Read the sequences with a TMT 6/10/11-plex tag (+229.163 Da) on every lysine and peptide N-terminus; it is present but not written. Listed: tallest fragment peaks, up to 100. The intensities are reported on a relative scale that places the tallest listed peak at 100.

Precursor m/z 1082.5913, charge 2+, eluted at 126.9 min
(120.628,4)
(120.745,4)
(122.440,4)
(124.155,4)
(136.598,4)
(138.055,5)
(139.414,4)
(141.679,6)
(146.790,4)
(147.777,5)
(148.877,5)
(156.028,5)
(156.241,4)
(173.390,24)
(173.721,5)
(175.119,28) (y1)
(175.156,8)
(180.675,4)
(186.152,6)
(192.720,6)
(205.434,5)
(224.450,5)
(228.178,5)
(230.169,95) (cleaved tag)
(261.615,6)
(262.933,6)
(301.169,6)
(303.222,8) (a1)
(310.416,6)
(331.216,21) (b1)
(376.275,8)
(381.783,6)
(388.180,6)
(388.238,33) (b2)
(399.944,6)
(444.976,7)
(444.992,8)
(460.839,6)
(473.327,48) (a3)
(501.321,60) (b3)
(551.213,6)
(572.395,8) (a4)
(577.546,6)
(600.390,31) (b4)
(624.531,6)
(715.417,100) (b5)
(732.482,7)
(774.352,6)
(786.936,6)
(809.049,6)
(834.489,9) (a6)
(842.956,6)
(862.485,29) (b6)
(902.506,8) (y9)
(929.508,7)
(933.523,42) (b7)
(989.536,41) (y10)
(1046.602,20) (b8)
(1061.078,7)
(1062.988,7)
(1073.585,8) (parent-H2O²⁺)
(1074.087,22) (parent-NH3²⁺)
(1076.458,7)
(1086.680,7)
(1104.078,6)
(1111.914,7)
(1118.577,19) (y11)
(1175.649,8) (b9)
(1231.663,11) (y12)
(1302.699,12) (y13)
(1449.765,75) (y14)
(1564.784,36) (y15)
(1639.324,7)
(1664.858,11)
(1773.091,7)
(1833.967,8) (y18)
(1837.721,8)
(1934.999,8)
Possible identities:
#1 TGLVDFALESAGGQILSTR, 99%
Modified residues: only the fixed ones | Molecular formula: C92[13C]4H159N24[15N]O31 | Precursor error: -2.7 ppm | Intensity explained: 70% | Backbone bonds with an ion: 11 of 18

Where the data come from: Taxonomy: Drosophila melanogaster. Experimental condition: run type: fraction series; strain: w1118; material: thorax (skeletal muscle), male; mixed conditions: age 1 week and 8 weeks; fraction: 4. Proteolytic enzyme: trypsin. Measured on Orbitrap Fusion (HCD).